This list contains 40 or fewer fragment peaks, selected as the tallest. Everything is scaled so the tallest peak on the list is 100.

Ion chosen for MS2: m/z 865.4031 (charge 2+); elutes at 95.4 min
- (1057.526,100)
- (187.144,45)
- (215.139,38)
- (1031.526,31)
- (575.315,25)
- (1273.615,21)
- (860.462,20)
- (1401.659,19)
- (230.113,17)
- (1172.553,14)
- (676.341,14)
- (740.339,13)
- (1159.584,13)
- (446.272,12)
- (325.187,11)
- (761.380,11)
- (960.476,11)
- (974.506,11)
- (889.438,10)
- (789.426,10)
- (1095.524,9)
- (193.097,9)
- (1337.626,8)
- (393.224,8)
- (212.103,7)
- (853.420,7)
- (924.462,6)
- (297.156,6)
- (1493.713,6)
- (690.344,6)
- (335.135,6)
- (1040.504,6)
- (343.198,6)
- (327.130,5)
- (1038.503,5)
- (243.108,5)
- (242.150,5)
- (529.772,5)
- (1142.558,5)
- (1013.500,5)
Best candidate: TAGYNQGNALAM(+15.99)EAFR 90%
Precursor mass error: +1.5 ppm | Order not fixed by the main ion series: T1-G3, N5-Q6, A11-E13, A14-R16
Marked peaks:
mz,ion
212.10,b3-H2O
230.11,b3
393.22,y3
676.34,y6-CH4SO
740.34,y6
789.43,y7-CH4SO
853.42,y7
860.46,y8-CH4SO
924.46,y8
974.51,y9-CH4SO
1031.53,y10-CH4SO
1038.50,y9
1095.52,y10
1159.58,y11-CH4SO
1337.63,y12
1493.71,y14-CH4SO
Apparently also in the isolation window: TLIGATDPAQADEGTIR, charge 2, m/z 864.94; its peaks: b2 215.14, y4 446.27, y5 575.32, y6 690.34, y7 761.38, y8 889.44, y9 960.48, y10 1057.53, y11 1172.55, y14 1401.66

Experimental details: Source species: Chlorobaculum tepidum TLS. Protease for the digest: trypsin. Ion dissociation was performed by HCD.